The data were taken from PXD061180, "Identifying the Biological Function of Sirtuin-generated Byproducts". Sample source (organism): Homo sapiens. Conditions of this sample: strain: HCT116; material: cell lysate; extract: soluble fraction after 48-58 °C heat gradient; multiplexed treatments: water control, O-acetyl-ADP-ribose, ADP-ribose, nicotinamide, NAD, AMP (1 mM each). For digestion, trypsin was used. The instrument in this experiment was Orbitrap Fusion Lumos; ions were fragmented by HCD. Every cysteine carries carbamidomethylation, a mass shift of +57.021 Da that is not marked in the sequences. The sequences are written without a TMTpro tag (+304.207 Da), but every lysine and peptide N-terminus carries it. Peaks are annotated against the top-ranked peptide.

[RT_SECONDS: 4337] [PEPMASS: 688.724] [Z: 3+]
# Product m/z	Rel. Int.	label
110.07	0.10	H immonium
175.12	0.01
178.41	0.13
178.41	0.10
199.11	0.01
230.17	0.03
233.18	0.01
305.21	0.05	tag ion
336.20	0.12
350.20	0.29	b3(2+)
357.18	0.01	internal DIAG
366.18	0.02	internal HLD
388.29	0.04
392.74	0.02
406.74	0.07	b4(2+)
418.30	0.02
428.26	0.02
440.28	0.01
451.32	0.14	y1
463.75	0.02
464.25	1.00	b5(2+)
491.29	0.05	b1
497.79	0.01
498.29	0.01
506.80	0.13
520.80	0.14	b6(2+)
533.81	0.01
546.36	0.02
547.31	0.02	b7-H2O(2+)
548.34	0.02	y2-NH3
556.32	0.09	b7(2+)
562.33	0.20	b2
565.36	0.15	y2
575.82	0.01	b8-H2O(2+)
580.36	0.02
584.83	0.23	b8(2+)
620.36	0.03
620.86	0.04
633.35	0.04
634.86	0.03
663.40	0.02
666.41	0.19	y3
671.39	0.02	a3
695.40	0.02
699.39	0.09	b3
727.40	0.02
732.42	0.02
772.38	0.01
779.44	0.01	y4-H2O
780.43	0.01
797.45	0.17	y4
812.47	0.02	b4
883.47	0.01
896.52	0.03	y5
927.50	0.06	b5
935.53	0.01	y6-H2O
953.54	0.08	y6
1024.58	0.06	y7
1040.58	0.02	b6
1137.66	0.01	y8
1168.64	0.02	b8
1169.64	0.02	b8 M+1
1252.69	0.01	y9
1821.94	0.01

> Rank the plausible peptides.
#1 WAHLDIAGVMTNK [high]

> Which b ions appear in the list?
b1, b2, b3, b4, b5, b6, b7 and b8.

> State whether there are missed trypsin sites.
No.

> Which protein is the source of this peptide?
Cytosol aminopeptidase (LAP3, P28838), residues 477 to 489.

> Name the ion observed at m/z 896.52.
At m/z 896.52 the ion is y5, which denotes the last 5 residues (VMTNK), charge 1+.